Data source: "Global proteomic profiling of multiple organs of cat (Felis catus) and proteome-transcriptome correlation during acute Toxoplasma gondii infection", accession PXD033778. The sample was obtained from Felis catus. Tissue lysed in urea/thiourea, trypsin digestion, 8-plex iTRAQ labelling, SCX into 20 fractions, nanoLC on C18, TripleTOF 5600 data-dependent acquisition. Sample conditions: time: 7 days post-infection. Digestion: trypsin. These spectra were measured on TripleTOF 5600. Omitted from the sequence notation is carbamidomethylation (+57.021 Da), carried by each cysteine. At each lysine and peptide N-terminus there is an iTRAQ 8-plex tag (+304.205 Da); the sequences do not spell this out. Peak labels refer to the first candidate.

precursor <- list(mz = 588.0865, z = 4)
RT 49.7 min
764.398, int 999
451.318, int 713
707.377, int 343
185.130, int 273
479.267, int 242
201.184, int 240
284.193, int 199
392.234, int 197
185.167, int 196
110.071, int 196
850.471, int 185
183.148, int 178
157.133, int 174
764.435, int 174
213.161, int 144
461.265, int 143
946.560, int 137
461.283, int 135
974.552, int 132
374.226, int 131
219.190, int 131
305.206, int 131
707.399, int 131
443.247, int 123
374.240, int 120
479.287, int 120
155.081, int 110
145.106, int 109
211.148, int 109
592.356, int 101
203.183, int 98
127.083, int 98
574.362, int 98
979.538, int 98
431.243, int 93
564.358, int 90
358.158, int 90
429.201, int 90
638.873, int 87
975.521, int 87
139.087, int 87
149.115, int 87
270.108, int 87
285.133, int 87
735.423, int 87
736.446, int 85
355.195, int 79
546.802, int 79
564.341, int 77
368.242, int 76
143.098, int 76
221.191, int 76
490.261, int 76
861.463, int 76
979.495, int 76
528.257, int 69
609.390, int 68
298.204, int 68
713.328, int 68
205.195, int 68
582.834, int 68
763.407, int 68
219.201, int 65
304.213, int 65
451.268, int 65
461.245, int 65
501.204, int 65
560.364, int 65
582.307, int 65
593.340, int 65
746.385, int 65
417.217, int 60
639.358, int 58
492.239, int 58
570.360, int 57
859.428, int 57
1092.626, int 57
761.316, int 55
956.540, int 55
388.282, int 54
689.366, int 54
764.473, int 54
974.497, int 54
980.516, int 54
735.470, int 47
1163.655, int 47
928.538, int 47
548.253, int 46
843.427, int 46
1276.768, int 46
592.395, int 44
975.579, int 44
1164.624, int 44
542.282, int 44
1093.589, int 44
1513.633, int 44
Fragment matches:
m/z 110.071: imm(H)
m/z 270.108: int(DGP)
m/z 358.158: int(IED)
m/z 429.201: int(AIED)
m/z 451.318: y1
m/z 461.265: b2-H2O
m/z 490.261: y5^2+
m/z 546.802: y6^2+
m/z 564.358: a3
m/z 574.362: b3-H2O
m/z 592.356: b3
m/z 638.873: y8^2+
m/z 689.366: b4-H2O
m/z 707.377: b4
m/z 746.385: b5-H2O
m/z 764.398: b5
m/z 850.471: y4
m/z 861.463: b6
m/z 956.540: b7-H2O
m/z 974.552: b7
m/z 979.538: y15^2+
m/z 1163.655: y7
Proposed sequence: SSLDGPIVLAIEDFHK (prob. 99%)
PTMs: only the fixed ones
Calculated monoisotopic mass: 2348.3201 Da
Cleavages seen: 12 of 15
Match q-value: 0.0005
Protein match: Cytoplasmic FMR1-interacting protein (CYFIP2, A0ABI7WWW9)
Organism: Felis catus
Neutral mass: 2348.317 Da